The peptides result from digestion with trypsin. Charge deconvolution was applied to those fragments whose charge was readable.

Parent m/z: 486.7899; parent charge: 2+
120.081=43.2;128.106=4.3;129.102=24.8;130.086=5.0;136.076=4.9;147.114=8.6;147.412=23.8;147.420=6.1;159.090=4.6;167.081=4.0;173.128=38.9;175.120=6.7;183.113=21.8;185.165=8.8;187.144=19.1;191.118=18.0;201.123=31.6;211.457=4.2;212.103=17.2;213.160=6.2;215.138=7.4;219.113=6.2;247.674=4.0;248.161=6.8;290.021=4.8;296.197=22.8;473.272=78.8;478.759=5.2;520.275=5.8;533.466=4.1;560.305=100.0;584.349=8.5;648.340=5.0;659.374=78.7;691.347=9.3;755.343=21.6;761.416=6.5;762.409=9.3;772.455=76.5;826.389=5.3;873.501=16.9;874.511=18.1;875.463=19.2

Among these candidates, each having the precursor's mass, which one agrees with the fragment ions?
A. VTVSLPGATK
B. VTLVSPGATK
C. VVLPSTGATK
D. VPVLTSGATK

Candidate B.

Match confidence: near certain, 99%
Peak labels:
m/z 129.102: y(1)-H2O
m/z 130.086: y(1)-NH3
m/z 147.114: y(1)
m/z 173.128: a(2)
m/z 183.113: b(2)-H2O
m/z 185.165: LV-CO internal
m/z 187.144: TL-CO internal
m/z 201.123: b(2)
m/z 213.160: LV internal
m/z 215.138: TL internal
m/z 248.161: y(2)
m/z 296.197: b(3)-H2O
m/z 473.272: y(5)
m/z 560.305: y(6)
m/z 659.374: y(7)
m/z 772.455: y(8)
m/z 873.501: y(9)
m/z 874.511: y(9) 13C